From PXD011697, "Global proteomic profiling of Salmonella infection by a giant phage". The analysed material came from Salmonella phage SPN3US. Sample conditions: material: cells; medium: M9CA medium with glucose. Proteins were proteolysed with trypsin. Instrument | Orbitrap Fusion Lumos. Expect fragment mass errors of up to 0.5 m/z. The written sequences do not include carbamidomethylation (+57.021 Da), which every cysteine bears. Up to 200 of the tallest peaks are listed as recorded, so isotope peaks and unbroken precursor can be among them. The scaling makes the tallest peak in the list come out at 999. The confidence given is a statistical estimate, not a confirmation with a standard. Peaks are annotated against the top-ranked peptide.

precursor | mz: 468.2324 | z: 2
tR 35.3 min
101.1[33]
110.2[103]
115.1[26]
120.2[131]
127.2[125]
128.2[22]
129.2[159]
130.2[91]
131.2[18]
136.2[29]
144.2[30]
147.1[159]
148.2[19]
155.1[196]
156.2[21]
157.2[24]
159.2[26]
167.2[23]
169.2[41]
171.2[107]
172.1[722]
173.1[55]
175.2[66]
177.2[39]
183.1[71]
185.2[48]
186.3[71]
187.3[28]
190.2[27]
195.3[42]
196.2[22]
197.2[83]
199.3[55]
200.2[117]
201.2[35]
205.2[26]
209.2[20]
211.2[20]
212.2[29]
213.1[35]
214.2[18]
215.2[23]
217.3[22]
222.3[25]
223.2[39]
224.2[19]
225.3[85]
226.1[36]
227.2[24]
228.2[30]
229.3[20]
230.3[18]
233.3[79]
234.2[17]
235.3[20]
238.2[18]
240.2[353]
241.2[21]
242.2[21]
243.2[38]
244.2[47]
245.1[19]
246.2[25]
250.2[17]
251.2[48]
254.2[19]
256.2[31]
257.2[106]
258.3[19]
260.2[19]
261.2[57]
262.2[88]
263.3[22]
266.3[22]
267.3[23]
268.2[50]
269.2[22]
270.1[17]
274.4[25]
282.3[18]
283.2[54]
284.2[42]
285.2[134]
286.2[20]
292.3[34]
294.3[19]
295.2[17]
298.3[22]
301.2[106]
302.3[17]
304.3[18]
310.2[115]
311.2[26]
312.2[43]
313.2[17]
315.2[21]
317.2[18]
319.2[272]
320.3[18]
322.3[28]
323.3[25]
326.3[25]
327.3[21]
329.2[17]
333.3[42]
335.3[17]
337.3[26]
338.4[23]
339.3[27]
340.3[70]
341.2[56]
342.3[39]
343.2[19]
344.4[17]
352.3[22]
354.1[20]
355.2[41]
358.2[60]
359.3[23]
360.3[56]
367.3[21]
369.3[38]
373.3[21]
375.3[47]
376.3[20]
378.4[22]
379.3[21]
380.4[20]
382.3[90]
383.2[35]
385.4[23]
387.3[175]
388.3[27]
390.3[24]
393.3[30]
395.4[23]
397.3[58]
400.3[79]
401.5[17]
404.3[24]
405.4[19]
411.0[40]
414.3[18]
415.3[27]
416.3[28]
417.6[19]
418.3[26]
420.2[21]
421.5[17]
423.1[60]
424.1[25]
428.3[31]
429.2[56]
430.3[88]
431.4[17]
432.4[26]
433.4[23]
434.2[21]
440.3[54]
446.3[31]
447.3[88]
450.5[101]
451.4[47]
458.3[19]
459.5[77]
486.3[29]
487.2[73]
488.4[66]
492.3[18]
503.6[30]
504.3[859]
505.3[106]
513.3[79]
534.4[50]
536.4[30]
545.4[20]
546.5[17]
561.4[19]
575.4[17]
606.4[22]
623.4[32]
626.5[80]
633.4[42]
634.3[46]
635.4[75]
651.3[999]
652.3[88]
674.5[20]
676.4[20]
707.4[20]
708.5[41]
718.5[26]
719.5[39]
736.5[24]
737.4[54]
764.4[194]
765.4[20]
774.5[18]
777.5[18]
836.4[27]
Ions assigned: y1 +K = 147.1, y2 +D = 262.2, y3 +G = 319.2, y4 +Q = 447.3, y5 +G = 504.3, y6 +F = 651.3, y7 +I = 764.4, b2 +GN = 172.1, b3 +I = 285.2, b4 +F = 432.4, y3-H2O = 301.2, y5-H2O = 486.3, y6-H2O = 633.4, b2-NH3 = 155.1, b3-NH3 = 268.2, a3 = 257.2, immonium F = 120.2, y5 iso1 = 505.3, y6 iso1 = 652.3, y7 iso1 = 765.4
Likeliest peptide: GNIFGQGDK (very strong, 99%)
Modified residues: none | Formula: C40H62N12O14 | Error: -0.6 ppm